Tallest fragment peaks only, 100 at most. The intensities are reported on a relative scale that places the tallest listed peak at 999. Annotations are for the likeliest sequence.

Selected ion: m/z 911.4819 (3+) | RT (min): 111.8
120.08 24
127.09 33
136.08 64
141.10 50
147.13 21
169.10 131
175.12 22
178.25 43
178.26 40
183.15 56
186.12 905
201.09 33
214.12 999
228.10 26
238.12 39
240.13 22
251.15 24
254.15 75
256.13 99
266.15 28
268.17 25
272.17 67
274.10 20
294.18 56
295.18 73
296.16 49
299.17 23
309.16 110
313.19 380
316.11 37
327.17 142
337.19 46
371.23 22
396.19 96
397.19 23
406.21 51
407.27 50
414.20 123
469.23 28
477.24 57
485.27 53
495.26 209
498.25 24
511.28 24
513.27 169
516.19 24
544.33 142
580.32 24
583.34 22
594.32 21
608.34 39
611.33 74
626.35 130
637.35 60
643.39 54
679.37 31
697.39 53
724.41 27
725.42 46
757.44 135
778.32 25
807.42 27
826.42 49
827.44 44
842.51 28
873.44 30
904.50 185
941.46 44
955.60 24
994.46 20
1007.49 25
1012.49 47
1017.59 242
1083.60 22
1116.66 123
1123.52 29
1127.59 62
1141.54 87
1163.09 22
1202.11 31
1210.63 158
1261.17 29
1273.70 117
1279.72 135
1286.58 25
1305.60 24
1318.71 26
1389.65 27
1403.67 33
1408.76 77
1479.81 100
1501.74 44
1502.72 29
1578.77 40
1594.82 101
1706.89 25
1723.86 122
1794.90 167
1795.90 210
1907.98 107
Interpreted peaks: 294.18 is y2, 407.27 is y3, 544.33 is y4, 643.39 is y5, 757.44 is y6, 904.50 is y7, 1017.59 is y8, 1116.66 is y9, 1279.72 is y10, 1408.76 is y11, 1479.81 is y12, 1594.82 is y13, 1723.86 is y14, 1794.90 is y15, 1907.98 is y16, 1210.63 is y22²⁺, 807.42 is y22³⁺, 214.12 is b2, 313.19 is b3, 1202.11 is y22-NH3²⁺, 295.18 is b3-H2O, 296.16 is b3-NH3, 186.12 is a2, 141.10 is internal-PA-CO, 169.10 is internal-PA, 201.09 is internal-AE, 238.12 is internal-PAS-H2O, 251.15 is internal-HL, 256.13 is internal-PAS, 268.17 is internal-VPA, 316.11 is internal-AED, 327.17 is internal-PASA, 414.20 is internal-PASAS, 498.25 is internal-FNVH, 513.27 is internal-PASASV, 120.08 is immonium F, 136.08 is immonium Y, 1795.90 is y15+i
Likeliest peptide: NVVPASASVIAEDAEYVLFNVHLFK (confidence 0.99)
Modified residues: none | Mass error: +0.6 ppm | Bonds covered: 17 of 24 | Neutral mass: 2731.424 Da | Order not shown by the fragments: N1-V2, P4-V9, F24-K25

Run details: Conditions of this sample: organism: Saccharomyces cerevisiae. Protein cleavage by trypsin. Fragmentation was carried out by HCD.